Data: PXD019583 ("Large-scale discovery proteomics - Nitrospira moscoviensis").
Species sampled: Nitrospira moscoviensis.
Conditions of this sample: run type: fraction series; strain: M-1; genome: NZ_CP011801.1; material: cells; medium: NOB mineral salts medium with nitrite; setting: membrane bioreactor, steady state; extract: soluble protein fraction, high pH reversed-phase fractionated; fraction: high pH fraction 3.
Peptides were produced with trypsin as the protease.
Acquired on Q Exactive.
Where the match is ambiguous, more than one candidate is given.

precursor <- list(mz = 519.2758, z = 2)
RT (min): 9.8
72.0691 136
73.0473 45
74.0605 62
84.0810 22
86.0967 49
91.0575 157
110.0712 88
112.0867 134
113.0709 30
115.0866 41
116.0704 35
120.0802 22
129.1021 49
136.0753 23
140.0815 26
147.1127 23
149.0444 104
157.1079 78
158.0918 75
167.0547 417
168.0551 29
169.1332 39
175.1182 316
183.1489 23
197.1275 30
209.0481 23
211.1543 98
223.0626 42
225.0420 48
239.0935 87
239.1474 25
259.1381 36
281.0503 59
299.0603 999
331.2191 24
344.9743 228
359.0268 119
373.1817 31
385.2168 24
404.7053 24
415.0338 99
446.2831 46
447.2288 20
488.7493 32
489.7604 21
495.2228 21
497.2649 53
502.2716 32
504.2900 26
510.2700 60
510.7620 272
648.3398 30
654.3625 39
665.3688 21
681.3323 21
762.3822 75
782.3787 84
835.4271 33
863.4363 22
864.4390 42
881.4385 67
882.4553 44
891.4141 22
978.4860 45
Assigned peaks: 175.1182 y1, 447.2288 y4, 681.3323 y6, 782.3787 y7, 881.4385 y8, 504.2900 b4, 648.3398 b6, 762.3822 b7, 863.4363 b8, 157.1079 y1-H2O, 158.0918 y1-NH3, 259.1381 y2-NH3, 373.1817 y3-NH3, 239.1474 b2-NH3, 510.2700 precursor-H2O++, 510.7620 precursor-NH3++, 74.0605 T immonium, 112.0867 R-NH3 immonium, 120.0802 F immonium
Putative peptide: RVTFSGNTR
Probability correct: 99%
Modifications: none
Source protein: YCII-related domain-containing protein (NITMOv2_0432, A0A0K2G7D6)
Species: Nitrospira moscoviensis
Precursor neutral mass: 1036.537 Da